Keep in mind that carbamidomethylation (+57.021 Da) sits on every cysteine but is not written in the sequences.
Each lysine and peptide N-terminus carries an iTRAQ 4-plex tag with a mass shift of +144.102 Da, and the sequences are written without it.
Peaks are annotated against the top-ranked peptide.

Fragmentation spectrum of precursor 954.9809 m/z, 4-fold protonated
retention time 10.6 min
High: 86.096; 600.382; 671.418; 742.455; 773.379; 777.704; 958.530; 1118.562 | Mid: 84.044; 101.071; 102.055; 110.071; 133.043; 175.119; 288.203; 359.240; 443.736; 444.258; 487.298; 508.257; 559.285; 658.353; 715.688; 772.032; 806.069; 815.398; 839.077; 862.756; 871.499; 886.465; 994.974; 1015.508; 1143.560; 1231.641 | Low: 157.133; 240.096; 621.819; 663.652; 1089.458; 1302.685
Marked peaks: 175.12: y1, 288.20: y2, 359.24: y3, 487.30: y4, 600.38: y5, 671.42: y6, 742.46: y7, 871.50: y8, 958.53: y9, 1118.56: y10, 1231.64: y11, 1302.69: y12, 444.26: b3, 559.29: b4, 658.35: b5, 773.38: b6, 886.47: b7, 1015.51: b8, 1143.56: b9, 994.97: b17(2+), 663.65: b17(3+), 715.69: b19(3+), 777.70: b21(3+), 815.40: b22(3+), 839.08: b23(3+), 862.76: b24(3+), 84.04: immonium E-H2O, 86.10: immonium L/I, 101.07: immonium Q, 102.06: immonium E, 110.07: immonium H, 133.04: immonium C(cam)
Rank 1: LADDVDLEQVANETHGHVGADLAALCSEAALQAIR
Confidence in the match: 99%
Modified residues: only the fixed ones
Error: +2.0 ppm
Intensity explained: 91%
Bond coverage: 23 of 34
Observed mass: 3815.894 Da

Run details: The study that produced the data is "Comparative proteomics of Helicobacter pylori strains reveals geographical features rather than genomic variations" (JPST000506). The sample: organism: Helicobacter pylori. Protease for the digest: trypsin.